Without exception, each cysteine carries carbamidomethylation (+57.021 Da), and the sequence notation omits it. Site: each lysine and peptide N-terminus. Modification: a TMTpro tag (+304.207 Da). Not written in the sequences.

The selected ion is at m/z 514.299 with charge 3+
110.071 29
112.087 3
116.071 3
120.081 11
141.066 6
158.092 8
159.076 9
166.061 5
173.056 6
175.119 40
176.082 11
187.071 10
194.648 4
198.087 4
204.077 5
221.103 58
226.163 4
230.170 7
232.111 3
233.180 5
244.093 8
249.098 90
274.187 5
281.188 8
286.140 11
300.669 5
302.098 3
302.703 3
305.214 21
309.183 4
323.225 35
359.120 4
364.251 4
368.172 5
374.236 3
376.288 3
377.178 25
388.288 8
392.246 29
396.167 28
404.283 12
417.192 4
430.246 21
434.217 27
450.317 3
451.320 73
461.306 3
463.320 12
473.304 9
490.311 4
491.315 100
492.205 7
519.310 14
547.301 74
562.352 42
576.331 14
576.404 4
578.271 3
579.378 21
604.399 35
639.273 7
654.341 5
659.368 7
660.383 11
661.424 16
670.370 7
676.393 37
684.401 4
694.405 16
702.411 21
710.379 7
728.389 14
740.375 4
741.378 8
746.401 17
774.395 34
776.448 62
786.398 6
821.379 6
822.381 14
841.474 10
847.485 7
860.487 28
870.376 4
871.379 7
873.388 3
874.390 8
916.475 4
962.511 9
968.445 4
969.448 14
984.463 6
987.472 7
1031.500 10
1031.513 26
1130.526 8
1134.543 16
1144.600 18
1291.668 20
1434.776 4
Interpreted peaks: 451.320 -> y1 | 226.163 -> y1++ | 579.378 -> y2 | 694.405 -> y3 | 392.246 -> b1 | 491.315 -> b2 | 604.399 -> b3 | 661.424 -> b4 | 776.448 -> b5 | 847.485 -> b6 | 962.511 -> b7 | 562.352 -> y2-NH3 | 676.393 -> y3-H2O | 473.304 -> b2-H2O | 364.251 -> a1 | 463.320 -> a2 | 576.404 -> a3 | 244.093 -> int GDA | 286.140 -> int LGD | 302.098 -> int DAD | 359.120 -> int GDAD | 305.214 -> cleaved tag
Sequence: SVLGDADQK
Match probability: 99%
Calculated mass: 1539.8754 Da | Share of listed intensity explained: 34% | Backbone bonds with an ion: 8 of 8 | Source protein: Alanine--tRNA ligase, cytoplasmic (Aars1, P50475) | Position in protein: 617-625 | Organism: Rattus norvegicus | Measured neutral mass: 1539.875 Da | Order taken from the database: none

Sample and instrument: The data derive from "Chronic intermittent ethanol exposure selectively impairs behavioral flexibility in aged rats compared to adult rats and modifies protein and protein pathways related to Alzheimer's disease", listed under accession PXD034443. Taxonomy: Rattus norvegicus. Experimental condition: material: hippocampus; time: aged (70 weeks old at start); tmt mix: ethanol gavage and water gavage rats; fraction: 1. The peptides result from digestion with trypsin. Analysis was carried out on Q Exactive HF.